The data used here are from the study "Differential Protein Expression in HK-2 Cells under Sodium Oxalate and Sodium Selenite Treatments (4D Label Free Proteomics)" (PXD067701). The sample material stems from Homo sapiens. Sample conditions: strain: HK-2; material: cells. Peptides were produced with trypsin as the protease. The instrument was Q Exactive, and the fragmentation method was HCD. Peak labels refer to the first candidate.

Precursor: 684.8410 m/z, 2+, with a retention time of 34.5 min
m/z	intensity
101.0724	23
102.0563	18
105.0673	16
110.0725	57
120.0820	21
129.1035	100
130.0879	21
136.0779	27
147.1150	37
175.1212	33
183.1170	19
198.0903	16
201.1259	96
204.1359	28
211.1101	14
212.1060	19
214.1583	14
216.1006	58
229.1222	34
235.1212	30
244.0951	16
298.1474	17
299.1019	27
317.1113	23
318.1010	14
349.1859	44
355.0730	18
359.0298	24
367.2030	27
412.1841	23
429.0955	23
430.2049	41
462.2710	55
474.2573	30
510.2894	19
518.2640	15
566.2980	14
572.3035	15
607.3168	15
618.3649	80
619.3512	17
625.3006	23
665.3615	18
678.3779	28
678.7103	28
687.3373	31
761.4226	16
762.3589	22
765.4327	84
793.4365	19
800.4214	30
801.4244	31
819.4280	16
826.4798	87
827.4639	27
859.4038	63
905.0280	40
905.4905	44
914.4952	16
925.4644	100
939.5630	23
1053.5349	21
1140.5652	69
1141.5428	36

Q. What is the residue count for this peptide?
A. 12 amino acid residues.

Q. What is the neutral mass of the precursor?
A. The neutral mass is 1367.667 Da, from (m/z − 1.00728) × 2.

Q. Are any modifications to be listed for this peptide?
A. Yes, the peptide carries carbamidomethylation on C5.

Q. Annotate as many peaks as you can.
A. y1 175.1212, y3 349.1859, y4 462.2710, y6 618.3649, y7 765.4327, y8 925.4644, y9 1053.5349, y10 1140.5652, b2 229.1222, y9-H2O 2+ 518.2640, b2-H2O 211.1101, b3-H2O 298.1474, a1 102.0563, a2 201.1259, Imm-Q 101.0724, Imm-F 120.0820

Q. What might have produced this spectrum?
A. EVSQC(+57.02)FGVLSSR (99%)

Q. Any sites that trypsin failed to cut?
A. No.